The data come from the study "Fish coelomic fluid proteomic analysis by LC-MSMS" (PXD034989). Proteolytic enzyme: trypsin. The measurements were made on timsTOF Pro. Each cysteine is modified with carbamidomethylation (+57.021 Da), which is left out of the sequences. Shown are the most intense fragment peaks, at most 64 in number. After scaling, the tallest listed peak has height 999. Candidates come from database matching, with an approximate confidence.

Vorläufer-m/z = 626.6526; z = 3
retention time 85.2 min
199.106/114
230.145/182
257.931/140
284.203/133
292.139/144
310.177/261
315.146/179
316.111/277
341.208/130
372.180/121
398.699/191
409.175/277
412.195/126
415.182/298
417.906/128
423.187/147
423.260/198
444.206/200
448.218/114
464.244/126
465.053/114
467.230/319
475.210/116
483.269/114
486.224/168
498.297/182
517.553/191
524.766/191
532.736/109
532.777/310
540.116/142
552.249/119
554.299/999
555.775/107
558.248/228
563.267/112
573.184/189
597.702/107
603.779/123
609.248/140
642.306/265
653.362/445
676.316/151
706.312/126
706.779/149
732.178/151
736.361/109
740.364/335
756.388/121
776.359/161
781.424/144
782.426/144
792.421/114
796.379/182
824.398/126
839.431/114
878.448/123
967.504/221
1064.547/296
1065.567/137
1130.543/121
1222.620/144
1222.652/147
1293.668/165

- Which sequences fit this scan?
  GIDAEVASAPWQVMLYK, probability 99%

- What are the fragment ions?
    310.177 y2
  316.111 DAE internal
  412.195 PWQ internal
  415.182 DAEV internal
  423.260 y3
  486.224 b5
  532.777 y8++
  554.299 y4
  642.306 PWQVM internal
  653.362 y5
  781.424 y6
  782.426 y6 M+1
  796.379 b9-H2O
  967.504 y7
  1064.547 y8
  1222.620 y10
  1293.668 y11

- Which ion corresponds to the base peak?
  The signal at m/z 554.299 is annotated y4: the last 4 residues (MLYK), charge 1+.

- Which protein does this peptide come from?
  Prothrombin (LOC100136077, A0A8C7U7A7, Oncorhynchus mykiss), residues 374 to 390; it is shared, with other genes numbering 7.

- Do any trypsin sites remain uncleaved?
  No, none.